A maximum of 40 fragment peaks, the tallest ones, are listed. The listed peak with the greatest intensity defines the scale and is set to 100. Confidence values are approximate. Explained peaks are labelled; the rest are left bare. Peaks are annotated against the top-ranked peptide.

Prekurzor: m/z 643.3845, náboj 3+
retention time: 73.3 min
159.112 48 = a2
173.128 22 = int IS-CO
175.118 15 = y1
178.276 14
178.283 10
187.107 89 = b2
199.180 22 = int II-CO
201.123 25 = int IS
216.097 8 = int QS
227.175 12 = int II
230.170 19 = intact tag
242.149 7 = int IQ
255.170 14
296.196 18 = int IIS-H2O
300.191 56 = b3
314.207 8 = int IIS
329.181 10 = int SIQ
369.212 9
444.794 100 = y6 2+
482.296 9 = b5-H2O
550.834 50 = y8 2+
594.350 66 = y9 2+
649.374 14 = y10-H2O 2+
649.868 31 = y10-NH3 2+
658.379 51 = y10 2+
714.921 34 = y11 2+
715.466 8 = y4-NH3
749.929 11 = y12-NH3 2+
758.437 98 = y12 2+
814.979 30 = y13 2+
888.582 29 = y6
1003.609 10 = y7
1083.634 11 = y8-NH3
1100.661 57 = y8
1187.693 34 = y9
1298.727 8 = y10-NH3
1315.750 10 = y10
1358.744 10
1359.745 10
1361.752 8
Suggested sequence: SVIISIQSPDGVTVK(+229.16)R
Est. probability: 99%
Other contenders: none
Formula: C82[13C]4H151N22[15N]O26
Matched intensity: 93%
Bonds covered: 10 of 15
Protein: Complement C3 (C3, A0A8C0NYP3)
Order not shown by the fragments: S1-V2, G11-K15

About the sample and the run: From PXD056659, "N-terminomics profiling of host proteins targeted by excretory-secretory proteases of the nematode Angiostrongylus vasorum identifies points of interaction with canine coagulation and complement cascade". The study's record names Canis lupus familiaris and Angiostrongylus vasorum. Sample details: material: serum; health: healthy; tmt channels: Angiostrongylus vasorum ESP-treated and PBS control, 5 dogs each; extract: post-polymer N-terminal peptides (TAILS). Digestion: trypsin. The instrument in this experiment was Orbitrap Fusion Lumos; ions were fragmented by HCD.